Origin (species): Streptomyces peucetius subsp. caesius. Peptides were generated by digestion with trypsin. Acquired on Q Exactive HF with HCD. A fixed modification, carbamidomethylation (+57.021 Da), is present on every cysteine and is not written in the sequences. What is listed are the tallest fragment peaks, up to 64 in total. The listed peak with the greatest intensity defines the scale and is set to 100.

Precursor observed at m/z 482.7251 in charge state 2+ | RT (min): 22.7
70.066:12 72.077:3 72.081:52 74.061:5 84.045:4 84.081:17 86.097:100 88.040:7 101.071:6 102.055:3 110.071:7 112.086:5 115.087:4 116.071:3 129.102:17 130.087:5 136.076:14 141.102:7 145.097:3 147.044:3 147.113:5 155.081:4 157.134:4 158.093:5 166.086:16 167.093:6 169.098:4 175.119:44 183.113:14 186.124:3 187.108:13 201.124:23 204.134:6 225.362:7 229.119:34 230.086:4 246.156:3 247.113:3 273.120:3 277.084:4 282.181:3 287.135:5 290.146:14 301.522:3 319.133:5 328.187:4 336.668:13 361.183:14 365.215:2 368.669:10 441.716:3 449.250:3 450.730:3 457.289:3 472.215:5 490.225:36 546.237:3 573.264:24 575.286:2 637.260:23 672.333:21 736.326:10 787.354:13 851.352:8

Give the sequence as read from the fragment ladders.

The 2+ precursor ion, m/z 482.7251, has neutral mass 963.436 Da.

y series | from C-terminus | start H2O + H+ (19.018):
y1 175.119: +156.101 = R
y2 290.146: +115.027 = D
y3 361.183: +71.037 = A
y4 490.225: +129.042 = E
y5 637.260: +147.035 = M(+15.99)
y6 736.326: +99.066 = V
y7 851.352: +115.026 = D
Remaining mass between the last y ion and MH+: 113.09 = L/I

Start at 1.007 (a proton) and follow the b series from the N-terminus:
b2 229.119: +228.112 = perhaps D + L/I, or E + V, or M + P (order unknown)
b3 328.187: +99.068 = V

The peptide comes out as LDVM[Oxidation]EADR, calculated mass 963.433 Da. Telling L from I takes more than these masses.

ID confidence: confident
Annotated peaks: 175.119 y1 | 290.146 y2 | 361.183 y3 | 490.225 y4 | 637.260 y5 | 319.133 y5^2 | 736.326 y6 | 368.669 y6^2 | 851.352 y7 | 229.119 b2 | 328.187 b3 | 158.093 y1-17 | 273.120 y2-17 | 472.215 y4-18 | 573.264 y5-64 | 287.135 y5-64^2 | 672.333 y6-64 | 336.668 y6-64^2 | 787.354 y7-64 | 201.124 a2 | 247.113 int(VM[Oxidation]) | 277.084 int(M[Oxidation]E) | 72.081 imm(V) | 84.045 imm(E-18) | 86.097 imm(L/I) | 88.040 imm(D) | 102.055 imm(E) | 112.086 imm(R-17)